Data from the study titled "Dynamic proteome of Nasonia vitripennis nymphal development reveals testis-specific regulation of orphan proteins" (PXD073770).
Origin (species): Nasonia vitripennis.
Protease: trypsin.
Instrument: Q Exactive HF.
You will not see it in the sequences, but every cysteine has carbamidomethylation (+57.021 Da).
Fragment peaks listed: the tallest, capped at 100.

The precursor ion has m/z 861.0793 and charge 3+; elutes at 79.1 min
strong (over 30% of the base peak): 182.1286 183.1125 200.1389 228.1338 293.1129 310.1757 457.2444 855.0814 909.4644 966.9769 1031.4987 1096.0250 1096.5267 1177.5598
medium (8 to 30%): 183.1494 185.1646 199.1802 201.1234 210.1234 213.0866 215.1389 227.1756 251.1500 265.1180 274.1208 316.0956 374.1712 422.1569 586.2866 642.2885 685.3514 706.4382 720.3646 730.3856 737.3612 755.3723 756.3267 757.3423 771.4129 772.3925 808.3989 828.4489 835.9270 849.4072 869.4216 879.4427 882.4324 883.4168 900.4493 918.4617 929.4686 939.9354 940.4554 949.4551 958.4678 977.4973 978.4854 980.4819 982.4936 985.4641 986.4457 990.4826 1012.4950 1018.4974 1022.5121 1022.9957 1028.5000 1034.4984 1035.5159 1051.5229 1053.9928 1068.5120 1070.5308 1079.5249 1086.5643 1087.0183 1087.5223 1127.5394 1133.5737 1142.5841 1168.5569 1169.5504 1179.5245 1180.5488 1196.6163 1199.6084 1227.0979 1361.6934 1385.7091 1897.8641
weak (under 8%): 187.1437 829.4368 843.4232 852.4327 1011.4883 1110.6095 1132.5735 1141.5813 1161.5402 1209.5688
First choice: QVYEEDFERPFLQQSVEFYK - 99%
PTMs: none
Formula: C120H169N27O37
Error: -0.5 ppm
Intensity explained: 59%
Protein match: Cullin family profile domain-containing protein (100123007, A0A7M7HA55)
Precursor neutral mass: 2580.216 Da
Order not shown by the fragments: P10-F11, Y19-K20
Peak labels: 1177.5598 [y18++] | 200.1389 [a2] | 855.0814 [precursor-H2O+++] | 1096.5267 [y17++ iso1] | 1031.4987 [y16++] | 1096.0250 [y17++] | 228.1338 [b2] | 966.9769 [y15++] | 293.1129 [internal YE] | 909.4644 [y14++] | 310.1757 [y2] | 457.2444 [y3] | 210.1234 [b2-H2O] | 772.3925 [y6] | 586.2866 [y4] | 1053.9928 [b17-H2O++] | 1087.5223 [y17-NH3++] | 1022.5121 [y16-H2O++] | 1022.9957 [y16-NH3++] | 374.1712 [b3-NH3] | 265.1180 [internal YE-CO] | 900.4493 [y7] | 1028.5000 [y8] | 835.9270 [y13++] | 1385.7091 [y11] | 771.4129 [y12++] | 1127.5394 [b18-H2O++] | 883.4168 [y7-NH3] | 1087.0183 [y17-H2O++] | 958.4678 [y15-NH3++] | 1227.0979 [y19++] | 755.3723 [y6-NH3] | 685.3514 [y5] | 1012.4950 [y8-NH3 iso1] | 939.9354 [b15-H2O++] | 882.4324 [y7-H2O] | 422.1569 [internal YEE] | 1168.5569 [y18-H2O++] | 1142.5841 [y9 iso1] | 1011.4883 [y8-NH3] | 1209.5688 [b19-NH3++] | 1141.5813 [y9]